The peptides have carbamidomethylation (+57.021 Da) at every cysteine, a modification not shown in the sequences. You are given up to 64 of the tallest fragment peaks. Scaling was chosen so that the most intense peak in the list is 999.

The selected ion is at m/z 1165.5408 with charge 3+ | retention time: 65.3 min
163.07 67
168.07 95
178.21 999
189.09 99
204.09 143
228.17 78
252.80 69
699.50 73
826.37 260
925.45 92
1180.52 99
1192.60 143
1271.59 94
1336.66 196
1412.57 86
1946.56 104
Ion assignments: y6 (826.37), y7 +V (925.45), y10 +GPL (1192.60), y12 +SG (1336.66), b2 +VK (228.17), b24++ (1180.52)
Leading candidate: VKTTELCAGHLAGGTDSCQGDSGGPLVCFEKDK
Assignment confidence: 0.60
Alternative assignments: something else, 0.40
Neutral mass: 3493.601 Da

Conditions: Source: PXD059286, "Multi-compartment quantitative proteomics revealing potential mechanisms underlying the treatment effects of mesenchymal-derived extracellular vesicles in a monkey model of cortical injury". The sample was taken from Macaca mulatta. Recorded for this sample: material: depleted plasma; health: cortical injury of primary motor cortex; time: 14 days after injury (before second infusion). Enzymatic digestion was performed using trypsin. These are HCD spectra acquired on Orbitrap Fusion Lumos.